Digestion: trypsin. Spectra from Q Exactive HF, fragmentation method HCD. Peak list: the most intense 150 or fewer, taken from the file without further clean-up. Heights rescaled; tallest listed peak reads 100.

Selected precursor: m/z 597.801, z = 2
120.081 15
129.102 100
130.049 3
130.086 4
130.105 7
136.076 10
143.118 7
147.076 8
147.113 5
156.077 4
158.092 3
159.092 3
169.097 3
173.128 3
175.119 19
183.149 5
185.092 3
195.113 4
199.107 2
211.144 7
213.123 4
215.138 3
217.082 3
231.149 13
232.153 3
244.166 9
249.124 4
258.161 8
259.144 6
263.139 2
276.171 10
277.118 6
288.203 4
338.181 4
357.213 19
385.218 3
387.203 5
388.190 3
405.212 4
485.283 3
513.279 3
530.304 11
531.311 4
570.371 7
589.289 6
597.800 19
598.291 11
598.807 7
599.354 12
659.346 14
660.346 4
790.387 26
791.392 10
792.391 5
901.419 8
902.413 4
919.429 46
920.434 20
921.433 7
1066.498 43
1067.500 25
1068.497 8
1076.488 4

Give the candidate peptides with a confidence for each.
- KFEMEQNLR, near certain

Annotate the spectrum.
120.081	imm. F
158.092	y1-NH3
175.119	y1
249.124	internal-FE-CO
258.161	b2-H2O
259.144	b2-NH3
276.171	b2
277.118	internal-FE
288.203	y2
385.218	y3-NH3
387.203	b3-H2O
388.190	b3-NH3
405.212	b3
513.279	y4-NH3
530.304	y4
531.311	y4 isotope
589.289	prec-NH3++
597.800	prec++
659.346	y5
660.346	y5 isotope
790.387	y6
791.392	y6 isotope
792.391	y6 2nd isotope
901.419	y7-H2O
919.429	y7
920.434	y7 isotope
921.433	y7 2nd isotope
1066.498	y8
1067.500	y8 isotope
1068.497	y8 2nd isotope

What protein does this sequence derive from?
Keratin, type I cytoskeletal 9 (KRT9, P35527, Homo sapiens), residues 242 to 250.